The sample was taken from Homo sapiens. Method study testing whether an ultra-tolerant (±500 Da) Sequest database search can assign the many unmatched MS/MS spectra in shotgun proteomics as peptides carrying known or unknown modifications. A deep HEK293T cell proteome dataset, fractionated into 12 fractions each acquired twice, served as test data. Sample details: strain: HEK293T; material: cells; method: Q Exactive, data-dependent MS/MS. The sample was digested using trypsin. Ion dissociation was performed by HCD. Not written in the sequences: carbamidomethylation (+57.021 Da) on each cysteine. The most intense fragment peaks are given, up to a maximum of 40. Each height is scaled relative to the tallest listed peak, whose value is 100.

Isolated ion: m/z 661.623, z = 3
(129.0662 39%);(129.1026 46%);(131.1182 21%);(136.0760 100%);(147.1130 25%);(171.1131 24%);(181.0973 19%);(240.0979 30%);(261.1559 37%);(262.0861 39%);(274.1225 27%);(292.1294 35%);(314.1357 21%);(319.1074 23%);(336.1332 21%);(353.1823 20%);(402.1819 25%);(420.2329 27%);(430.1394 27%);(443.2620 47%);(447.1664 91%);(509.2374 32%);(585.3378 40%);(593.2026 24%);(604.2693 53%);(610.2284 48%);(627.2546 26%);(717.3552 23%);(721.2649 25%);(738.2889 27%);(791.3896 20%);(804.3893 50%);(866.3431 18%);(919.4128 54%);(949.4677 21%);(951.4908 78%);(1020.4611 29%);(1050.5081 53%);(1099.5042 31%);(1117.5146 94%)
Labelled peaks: 147.1130 is y1+ +K, 261.1559 is y2+ +N, 604.2693 is y5+ +NND, 717.3552 is y6+ +L, 804.3893 is y7+ +S, 919.4128 is y8+ +D, 1020.4611 is y9+ +T, 1117.5146 is y10+ +P, 262.0861 is b2+ +M[Oxidation]N, 319.1074 is b3+ +G, 447.1664 is b4+ +Q, 610.2284 is b5+ +Y, 738.2889 is b6+ +Q, 866.3431 is b7+ +Q, 129.1026 is y1-H2O+, 1099.5042 is y10-H2O+, 430.1394 is b4-NH3+, 593.2026 is b5-NH3+, 721.2649 is b6-NH3+, 292.1294 is internal-QY, 314.1357 is internal-PTD, 136.0760 is Imm-Y
Peptide call: M[Oxidation]NGQYQQPTDSLNNDNK
Probability correct: 99%
Could also be: none in contention
Share of listed intensity explained: 62%
Species: Homo sapiens